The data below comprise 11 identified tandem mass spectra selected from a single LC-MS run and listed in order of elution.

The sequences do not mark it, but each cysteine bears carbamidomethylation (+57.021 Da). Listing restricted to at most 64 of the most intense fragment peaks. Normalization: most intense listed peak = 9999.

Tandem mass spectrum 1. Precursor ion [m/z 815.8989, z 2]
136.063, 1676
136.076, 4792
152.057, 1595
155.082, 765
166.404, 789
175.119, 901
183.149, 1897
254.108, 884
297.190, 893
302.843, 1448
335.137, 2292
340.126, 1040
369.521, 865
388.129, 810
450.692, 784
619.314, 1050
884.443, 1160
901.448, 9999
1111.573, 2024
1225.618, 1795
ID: YGNAGGPIPGQGNTATR
How sure: 90%
Monoisotopic mass: 1629.7859 Da; Precursor mass error: -1.6 ppm; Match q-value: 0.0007
What each peak is:
136.076  imm(Y)
155.082  internal GP
175.119  y1+
335.137  b3+
619.314  y6+
884.443  b10+
901.448  y9+
1111.573  y11+
1225.618  y13+

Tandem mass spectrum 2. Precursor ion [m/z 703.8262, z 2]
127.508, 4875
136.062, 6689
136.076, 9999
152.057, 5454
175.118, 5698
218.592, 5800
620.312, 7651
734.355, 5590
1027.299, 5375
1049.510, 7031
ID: YGHSEVNPSFNR
How sure: 90%
Monoisotopic mass: 1405.6375 Da; Precursor mass error: +0.3 ppm; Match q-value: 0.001
What each peak is:
136.076  imm(Y)
175.118  y1+
620.312  y5+
734.355  y6+
1049.510  y9+

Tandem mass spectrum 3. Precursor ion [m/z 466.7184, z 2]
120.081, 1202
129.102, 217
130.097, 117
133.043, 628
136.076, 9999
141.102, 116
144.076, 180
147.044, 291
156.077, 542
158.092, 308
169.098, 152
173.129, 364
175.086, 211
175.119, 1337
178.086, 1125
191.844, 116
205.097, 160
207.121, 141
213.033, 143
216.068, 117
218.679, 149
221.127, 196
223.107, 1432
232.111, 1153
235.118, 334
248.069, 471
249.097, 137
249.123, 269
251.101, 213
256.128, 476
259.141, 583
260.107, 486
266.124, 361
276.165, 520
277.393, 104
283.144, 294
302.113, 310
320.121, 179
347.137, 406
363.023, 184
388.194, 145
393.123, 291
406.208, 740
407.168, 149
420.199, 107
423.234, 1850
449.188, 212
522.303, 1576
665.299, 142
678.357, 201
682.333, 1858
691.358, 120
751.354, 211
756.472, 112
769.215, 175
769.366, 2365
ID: YSCVFTR
How sure: 99%
Monoisotopic mass: 931.4222 Da; Precursor mass error: +0.1 ppm; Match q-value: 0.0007
What each peak is:
120.081  imm(F)
133.043  imm(C(cam))
136.076  imm(Y)
158.092  y1-NH3+
175.119  y1+
221.127  internal FT-CO
223.107  a2+
232.111  internal CV-CO
248.069  internal SC
249.123  internal FT
251.101  b2+
259.141  y2-NH3+
260.107  internal CV
276.165  y2+
347.137  internal SCV
393.123  b3-H2O+
406.208  y3-NH3+
423.234  y3+
522.303  y4+
682.333  y5+
751.354  y6-H2O+
769.366  y6+

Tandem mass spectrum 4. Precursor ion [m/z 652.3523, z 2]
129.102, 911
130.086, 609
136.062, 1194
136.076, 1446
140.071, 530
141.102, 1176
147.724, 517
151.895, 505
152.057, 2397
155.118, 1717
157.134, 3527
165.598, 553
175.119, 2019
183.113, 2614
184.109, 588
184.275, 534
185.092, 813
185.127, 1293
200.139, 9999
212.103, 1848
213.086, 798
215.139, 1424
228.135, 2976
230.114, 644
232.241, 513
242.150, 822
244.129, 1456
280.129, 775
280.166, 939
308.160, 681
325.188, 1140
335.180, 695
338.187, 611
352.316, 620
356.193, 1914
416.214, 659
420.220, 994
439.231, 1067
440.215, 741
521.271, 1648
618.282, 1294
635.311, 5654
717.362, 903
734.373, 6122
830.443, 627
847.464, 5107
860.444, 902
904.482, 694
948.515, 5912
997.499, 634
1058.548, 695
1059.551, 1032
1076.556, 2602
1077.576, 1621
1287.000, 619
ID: IQNTLTSNAVSR
How sure: 90%
Monoisotopic mass: 1302.6892 Da; Precursor mass error: +0.7 ppm; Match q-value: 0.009
What each peak is:
175.119  y1+
242.150  b2+
308.160  y6-H2O++
356.193  b3+
416.214  internal LTSN
439.231  b4-H2O+
440.215  b4-NH3+
734.373  y7+
830.443  y8-NH3+
847.464  y8+
948.515  y9+

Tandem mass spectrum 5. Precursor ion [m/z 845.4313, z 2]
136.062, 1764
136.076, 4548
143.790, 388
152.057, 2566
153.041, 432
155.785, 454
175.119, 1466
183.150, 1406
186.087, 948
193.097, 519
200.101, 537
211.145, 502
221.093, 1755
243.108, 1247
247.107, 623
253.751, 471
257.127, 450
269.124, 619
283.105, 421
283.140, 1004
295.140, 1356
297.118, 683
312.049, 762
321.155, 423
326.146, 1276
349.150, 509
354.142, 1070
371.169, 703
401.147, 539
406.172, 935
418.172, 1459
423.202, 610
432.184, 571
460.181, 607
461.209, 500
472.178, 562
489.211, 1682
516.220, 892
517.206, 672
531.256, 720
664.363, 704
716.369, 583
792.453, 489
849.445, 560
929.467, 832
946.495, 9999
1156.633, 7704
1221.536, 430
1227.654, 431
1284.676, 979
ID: YGGQGAPIPGQSTTSLR
How sure: 99%
Monoisotopic mass: 1688.8482 Da; Precursor mass error: -0.1 ppm; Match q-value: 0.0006
What each peak is:
136.076  imm(Y)
175.119  y1+
183.150  internal PI-CO
186.087  internal GQ
193.097  a2+
211.145  internal PI
221.093  b2+
243.108  internal GGQ
257.127  internal QGA
283.140  internal PGQ
406.172  b4+
516.220  b6-H2O+
517.206  b6-NH3+
664.363  y6+
849.445  y8+
929.467  y9-NH3+
946.495  y9+
1156.633  y11+

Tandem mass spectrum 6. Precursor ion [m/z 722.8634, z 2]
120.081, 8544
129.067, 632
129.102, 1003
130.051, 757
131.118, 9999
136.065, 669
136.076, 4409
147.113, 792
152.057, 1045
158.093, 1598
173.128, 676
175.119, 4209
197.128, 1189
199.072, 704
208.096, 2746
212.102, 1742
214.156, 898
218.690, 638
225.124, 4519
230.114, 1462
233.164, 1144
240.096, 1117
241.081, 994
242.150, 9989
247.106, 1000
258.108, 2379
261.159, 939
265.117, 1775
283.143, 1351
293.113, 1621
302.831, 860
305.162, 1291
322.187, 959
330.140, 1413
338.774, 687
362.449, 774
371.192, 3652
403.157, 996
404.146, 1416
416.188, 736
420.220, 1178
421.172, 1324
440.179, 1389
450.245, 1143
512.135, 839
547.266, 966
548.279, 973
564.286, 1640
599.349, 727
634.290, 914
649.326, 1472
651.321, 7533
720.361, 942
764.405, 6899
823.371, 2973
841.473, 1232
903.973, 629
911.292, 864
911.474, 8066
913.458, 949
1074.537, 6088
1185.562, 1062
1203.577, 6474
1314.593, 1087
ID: LQEYFLSNQFR
How sure: 99%
Monoisotopic mass: 1443.7147 Da; Precursor mass error: -1.7 ppm; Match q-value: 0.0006
What each peak is:
120.081  imm(F)
136.076  imm(Y)
158.093  y1-NH3+
175.119  y1+
214.156  a2+
225.124  b2-NH3+
230.114  internal QE-CO
233.164  internal FL-CO
240.096  internal QE-H2O
242.150  b2+
258.108  internal QE
261.159  internal FL
265.117  internal EY-CO
293.113  internal EY
305.162  y2-NH3+
322.187  y2+
330.140  internal SNQ
371.192  b3+
421.172  internal QEY
440.179  internal EYF
450.245  y3+
547.266  y4-NH3+
564.286  y4+
634.290  y5-NH3+
651.321  y5+
764.405  y6+
911.474  y7+
1074.537  y8+
1185.562  y9-H2O+
1203.577  y9+

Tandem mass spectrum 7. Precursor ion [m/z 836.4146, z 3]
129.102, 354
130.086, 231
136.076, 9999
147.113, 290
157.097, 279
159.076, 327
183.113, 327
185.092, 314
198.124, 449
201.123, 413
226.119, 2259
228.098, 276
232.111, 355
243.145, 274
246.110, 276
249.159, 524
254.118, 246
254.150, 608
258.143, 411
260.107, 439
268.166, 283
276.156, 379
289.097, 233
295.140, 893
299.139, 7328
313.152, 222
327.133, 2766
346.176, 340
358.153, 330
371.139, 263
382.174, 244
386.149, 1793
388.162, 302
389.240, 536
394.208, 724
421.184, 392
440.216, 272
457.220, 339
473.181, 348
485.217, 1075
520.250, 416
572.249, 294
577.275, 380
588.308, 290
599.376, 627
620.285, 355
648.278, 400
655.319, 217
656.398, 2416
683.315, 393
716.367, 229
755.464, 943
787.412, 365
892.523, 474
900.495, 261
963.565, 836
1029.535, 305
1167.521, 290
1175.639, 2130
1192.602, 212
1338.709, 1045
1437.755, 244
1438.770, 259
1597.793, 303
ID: YYLSASPQCVYPDAHVGPLLEK
How sure: 99%
Monoisotopic mass: 2506.2202 Da; Precursor mass error: +0.7 ppm; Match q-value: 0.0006
What each peak is:
129.102  y1-H2O+
130.086  y1-NH3+
136.076  imm(Y)
147.113  y1+
157.097  internal VG
159.076  internal SA
183.113  internal LS-H2O
185.092  internal SP
198.124  internal PQ-CO
201.123  internal LS
226.119  internal PQ
228.098  internal SAS-H2O
232.111  internal CV-CO
246.110  internal SAS
254.150  internal VGP
258.143  y2-H2O+
260.107  internal CV
268.166  internal GPL
276.156  y2+
289.097  internal QC
295.140  internal SPQ-H2O
299.139  a2+
313.152  internal SPQ
327.133  b2+
386.149  internal PQC
388.162  internal QCV
389.240  y3+
421.184  internal PDAH
440.216  b3+
473.181  internal SPQC
485.217  internal PQCV
520.250  internal PDAHV
577.275  internal PDAHVG
599.376  y5+
648.278  internal PQCVY
656.398  y6+
755.464  y7+
892.523  y8+
963.565  y9+
1175.639  y11+
1338.709  y12+
1597.793  y14+

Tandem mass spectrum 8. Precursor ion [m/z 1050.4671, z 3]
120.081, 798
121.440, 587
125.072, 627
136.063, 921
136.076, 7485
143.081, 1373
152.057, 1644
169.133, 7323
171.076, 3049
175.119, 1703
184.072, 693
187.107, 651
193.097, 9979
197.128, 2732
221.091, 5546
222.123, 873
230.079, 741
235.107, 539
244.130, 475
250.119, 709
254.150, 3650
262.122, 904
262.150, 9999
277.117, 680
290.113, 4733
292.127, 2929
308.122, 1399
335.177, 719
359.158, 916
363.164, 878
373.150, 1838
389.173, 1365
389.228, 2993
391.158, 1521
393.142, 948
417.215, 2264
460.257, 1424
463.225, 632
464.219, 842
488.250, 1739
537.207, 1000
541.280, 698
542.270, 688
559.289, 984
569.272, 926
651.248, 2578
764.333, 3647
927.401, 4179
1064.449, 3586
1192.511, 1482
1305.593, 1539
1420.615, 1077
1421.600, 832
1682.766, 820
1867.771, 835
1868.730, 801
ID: GYSTPVGYAATDVDANFDLQHYLNCDSR
How sure: 90%
Monoisotopic mass: 3148.3832 Da; Precursor mass error: -1.2 ppm; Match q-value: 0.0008
What each peak is:
120.081  imm(F)
136.076  imm(Y)
143.081  internal AA
169.133  internal PV-CO
175.119  y1+
193.097  a2+
197.128  internal PV
221.091  b2+
235.107  internal YA
244.130  internal AAT
254.150  internal PVG
262.150  y2+
290.113  b3-H2O+
292.127  internal GYA
308.122  b3+
363.164  internal GYAA
391.158  b4-H2O+
417.215  internal PVGY
488.250  internal PVGYA
537.207  y4+
542.270  internal LQHY
559.289  internal PVGYAA
651.248  y5+
764.333  y6+
927.401  y7+
1064.449  y8+
1192.511  y9+
1305.593  y10+
1420.615  y11+
1867.771  y15+

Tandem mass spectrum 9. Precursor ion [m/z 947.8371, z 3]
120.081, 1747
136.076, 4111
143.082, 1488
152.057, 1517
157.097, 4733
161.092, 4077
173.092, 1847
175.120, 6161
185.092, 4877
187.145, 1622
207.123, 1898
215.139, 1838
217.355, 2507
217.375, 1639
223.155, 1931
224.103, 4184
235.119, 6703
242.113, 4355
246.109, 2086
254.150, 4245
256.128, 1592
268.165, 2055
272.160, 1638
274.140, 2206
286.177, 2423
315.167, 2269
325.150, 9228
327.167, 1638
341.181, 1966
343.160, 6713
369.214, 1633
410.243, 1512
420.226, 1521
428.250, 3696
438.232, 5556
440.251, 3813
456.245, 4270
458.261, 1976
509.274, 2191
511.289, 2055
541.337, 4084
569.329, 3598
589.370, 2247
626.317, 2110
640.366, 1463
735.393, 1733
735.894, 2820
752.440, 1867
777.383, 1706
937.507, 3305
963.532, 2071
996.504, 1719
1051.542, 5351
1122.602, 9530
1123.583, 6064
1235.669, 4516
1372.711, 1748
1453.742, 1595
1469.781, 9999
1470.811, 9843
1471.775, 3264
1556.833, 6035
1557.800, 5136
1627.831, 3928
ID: TSPSGTLLATATLASPHLANGQYSTLLR
How sure: 90%
Monoisotopic mass: 2840.5032 Da; Precursor mass error: -4.8 ppm; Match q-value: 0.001
What each peak is:
136.076  imm(Y)
161.092  a2+
175.120  y1+
224.103  internal PSG-H2O
242.113  internal PSG
246.109  internal SGT
254.150  internal GTL-H2O
256.128  internal ASP
272.160  internal GTL
274.140  internal TAT
286.177  y5-H2O++
343.160  internal PSGT
369.214  internal LASP
456.245  internal PSGTL
569.329  internal PSGTLL
589.370  y5+
626.317  b7-H2O+
735.393  y13++
735.894  y13++ M+1
752.440  y6+
937.507  y8+
1051.542  y9+
1122.602  y10+
1235.669  y11+
1372.711  b15+
1469.781  b16+
1556.833  y14+
1627.831  y15+

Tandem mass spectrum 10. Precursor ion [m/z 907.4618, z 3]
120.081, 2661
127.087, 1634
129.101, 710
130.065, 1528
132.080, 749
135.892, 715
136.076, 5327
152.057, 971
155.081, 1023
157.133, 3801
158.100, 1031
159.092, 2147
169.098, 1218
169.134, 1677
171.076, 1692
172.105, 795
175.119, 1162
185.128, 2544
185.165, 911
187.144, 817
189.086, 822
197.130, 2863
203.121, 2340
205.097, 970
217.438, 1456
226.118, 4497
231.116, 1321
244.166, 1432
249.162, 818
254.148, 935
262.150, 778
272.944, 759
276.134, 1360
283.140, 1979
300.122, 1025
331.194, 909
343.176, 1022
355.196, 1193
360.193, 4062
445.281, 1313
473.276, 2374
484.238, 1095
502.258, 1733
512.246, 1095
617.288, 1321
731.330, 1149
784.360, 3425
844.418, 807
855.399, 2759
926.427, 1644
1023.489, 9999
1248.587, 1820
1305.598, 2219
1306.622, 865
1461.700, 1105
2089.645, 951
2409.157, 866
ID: AITSEPVYIVWGVGPQPAAGSQSYSR
How sure: 90%
Monoisotopic mass: 2719.3606 Da; Precursor mass error: +1.1 ppm; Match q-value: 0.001
What each peak is:
127.087  internal GP-CO
136.076  imm(Y)
155.081  internal GP
157.133  a2+
159.092  imm(W)
169.098  internal PA
169.134  internal PV-CO
171.076  internal TS-H2O
175.119  y1+
185.128  b2+
189.086  internal TS
197.130  internal PV
226.118  internal PQ
254.148  internal VGP
262.150  y2+
283.140  internal GPQ
343.176  internal VWG
355.196  b4-H2O+
360.193  internal PVY
473.276  internal PVYI
484.238  b5-H2O+
502.258  b5+
512.246  y4+
784.360  y7+
855.399  y8+
926.427  y9+
1023.489  y10+
1248.587  y12+
1305.598  y13+
1461.700  y15+

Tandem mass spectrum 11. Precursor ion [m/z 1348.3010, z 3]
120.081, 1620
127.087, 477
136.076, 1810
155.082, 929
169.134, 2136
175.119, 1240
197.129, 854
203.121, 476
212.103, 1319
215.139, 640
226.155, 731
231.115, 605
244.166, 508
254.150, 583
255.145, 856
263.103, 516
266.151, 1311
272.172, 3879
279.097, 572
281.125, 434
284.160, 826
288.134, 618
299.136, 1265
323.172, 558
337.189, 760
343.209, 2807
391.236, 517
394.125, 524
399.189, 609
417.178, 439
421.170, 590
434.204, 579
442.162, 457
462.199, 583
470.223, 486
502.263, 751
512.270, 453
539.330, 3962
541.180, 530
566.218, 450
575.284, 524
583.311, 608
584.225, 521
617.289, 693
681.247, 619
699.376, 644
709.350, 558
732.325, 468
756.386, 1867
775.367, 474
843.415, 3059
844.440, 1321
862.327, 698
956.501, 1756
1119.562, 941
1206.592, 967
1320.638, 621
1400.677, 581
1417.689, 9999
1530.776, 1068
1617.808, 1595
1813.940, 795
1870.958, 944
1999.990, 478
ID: GTFDYDYYSFAASDLTILEGPVSLPNSYLSGCPVAPR
How sure: 99%
Monoisotopic mass: 4041.8983 Da; Precursor mass error: -4.2 ppm; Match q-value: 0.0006
What each peak is:
120.081  imm(F)
127.087  internal GP-CO
136.076  imm(Y)
155.082  internal GP
169.134  internal PV-CO
175.119  y1+
197.129  internal PV
212.103  internal PN
215.139  internal LT
254.150  internal GPV
255.145  y2-NH3+
263.103  internal FD
266.151  internal PVS-H2O
272.172  y2+
279.097  internal DY
281.125  internal PNS-H2O
284.160  internal PVS
288.134  b3-H2O+
299.136  internal PNS
343.209  y3+
394.125  internal DYD
421.170  b4+
442.162  internal YDY
462.199  internal PNSY
539.330  y5+
575.284  internal PNSYL
681.247  b6-H2O+
709.350  y13++
756.386  y7+
843.415  y8+
862.327  b7+
956.501  y9+
1119.562  y10+
1206.592  y11+
1320.638  y12+
1417.689  y13+
1530.776  y14+
1617.808  y15+
1813.940  y17+
1870.958  y18+
1999.990  y19+

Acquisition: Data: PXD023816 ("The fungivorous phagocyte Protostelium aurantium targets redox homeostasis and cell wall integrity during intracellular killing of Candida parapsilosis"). Species in the dataset: Lodderomyces parapsilosis and Planoprotostelium fungivorum. Conditions of this sample: material: amoeba trophozoite cytoplasmic granules; medium: 2 mM phosphate buffer with Candida parapsilosis as food; extract: 2% acetic acid extract of membrane pellet, 10 kDa concentrated. The protease used was trypsin. Instrument | Q Exactive HF.